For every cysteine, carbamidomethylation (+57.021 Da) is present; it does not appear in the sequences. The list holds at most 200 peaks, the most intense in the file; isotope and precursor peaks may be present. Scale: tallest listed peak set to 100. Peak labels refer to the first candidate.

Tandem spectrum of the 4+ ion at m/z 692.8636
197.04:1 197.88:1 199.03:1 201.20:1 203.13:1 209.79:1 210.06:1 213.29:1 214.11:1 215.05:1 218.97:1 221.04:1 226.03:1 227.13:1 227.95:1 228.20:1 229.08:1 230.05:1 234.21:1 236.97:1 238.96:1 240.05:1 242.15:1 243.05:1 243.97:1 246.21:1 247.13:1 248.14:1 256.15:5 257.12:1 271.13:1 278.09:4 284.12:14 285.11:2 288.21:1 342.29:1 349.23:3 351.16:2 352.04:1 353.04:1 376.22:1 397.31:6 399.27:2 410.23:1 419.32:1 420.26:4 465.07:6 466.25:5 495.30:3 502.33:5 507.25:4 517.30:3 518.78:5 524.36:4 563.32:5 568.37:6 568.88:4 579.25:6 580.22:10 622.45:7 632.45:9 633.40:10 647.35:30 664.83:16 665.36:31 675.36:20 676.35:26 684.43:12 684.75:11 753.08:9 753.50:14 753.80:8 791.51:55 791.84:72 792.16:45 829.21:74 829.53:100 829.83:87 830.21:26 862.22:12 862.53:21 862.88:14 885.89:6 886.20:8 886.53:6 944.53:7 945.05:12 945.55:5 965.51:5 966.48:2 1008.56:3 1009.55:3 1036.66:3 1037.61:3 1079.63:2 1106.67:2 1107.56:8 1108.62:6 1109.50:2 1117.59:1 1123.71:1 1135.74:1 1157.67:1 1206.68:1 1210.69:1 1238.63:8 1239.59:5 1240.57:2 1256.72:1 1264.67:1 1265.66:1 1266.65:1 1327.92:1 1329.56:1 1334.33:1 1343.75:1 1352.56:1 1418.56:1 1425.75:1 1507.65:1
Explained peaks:
284.12 → b3+
397.31 → b4+
507.25 → y4-NH3+
524.36 → y4+
632.45 → y11++
753.80 → b13++
791.84 → y20+++
829.53 → y21+++
862.53 → y22+++
885.89 → y23+++
1107.56 → a10+
Possible sequences:
1) [Acetyl]-AAVLDTQHEQELQQAQEALVHLVR (prob. 90%)
Formula: C119H194N36O40
Calculated monoisotopic mass: 2767.4253 Da
Matched intensity: 27%
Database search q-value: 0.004
Neutral mass: 2767.425 Da
Order not shown by the fragments: D5-Q13, Q14-V20, H21-R24

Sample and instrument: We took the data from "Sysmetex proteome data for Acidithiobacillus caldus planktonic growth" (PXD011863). Sample origin: Acidithiobacillus caldus. Sample conditions: material: planktonic cells. Enzyme: trypsin. Note that the instrument was LTQ Orbitrap Elite. The fragment scans are low resolution (about ±0.5 m/z).